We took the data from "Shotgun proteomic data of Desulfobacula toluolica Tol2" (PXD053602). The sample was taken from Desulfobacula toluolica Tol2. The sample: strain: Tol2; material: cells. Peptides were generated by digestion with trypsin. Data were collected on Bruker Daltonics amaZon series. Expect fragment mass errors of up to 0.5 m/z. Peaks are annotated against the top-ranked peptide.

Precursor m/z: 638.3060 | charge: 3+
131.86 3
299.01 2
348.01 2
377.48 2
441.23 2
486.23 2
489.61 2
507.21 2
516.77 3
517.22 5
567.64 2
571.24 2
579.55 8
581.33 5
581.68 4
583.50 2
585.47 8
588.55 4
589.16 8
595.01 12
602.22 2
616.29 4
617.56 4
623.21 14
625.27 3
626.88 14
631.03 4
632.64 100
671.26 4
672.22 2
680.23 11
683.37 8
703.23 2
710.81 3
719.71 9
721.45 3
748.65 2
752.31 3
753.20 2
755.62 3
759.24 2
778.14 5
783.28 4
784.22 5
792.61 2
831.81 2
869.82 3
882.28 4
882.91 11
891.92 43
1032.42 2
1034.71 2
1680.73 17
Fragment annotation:
ion	m/z
y1 +I	131.86
y3 +DT	348.01
y5 +FK	623.21
y6 +E	752.31
y11 2+	680.23
b4	441.23
b6 +LE	683.37
b9 +AYD	1032.42
b9 2+	516.77
b10 2+ +E	581.33
b12 2+ +EF	719.71
b13 2+ +K	783.28
b14 +D	1680.73
b15 2+ +T	891.92
y9-H2O 2+	571.24
y11-H2O 2+	671.26
b14-H2O 2+	831.81
b15-NH3 2+ or b15-H2O 2+	882.91
precursor-H2O 3+	632.64
y6 M+1	753.20
Candidates, best first:
  LKQALEAYDEEFKDTI - confident
Modified residues: none
Calculated monoisotopic mass: 1911.9466 Da
Error: -26.3 ppm
Share of listed intensity explained: 65%
Cleavages seen: 10 of 15
From protein: ATP synthase subunit alpha (atpA, K0NGQ8)
Location: 489-504
Precursor neutral mass: 1911.896 Da
Stretches of unproven order: L1-A4, A7-D9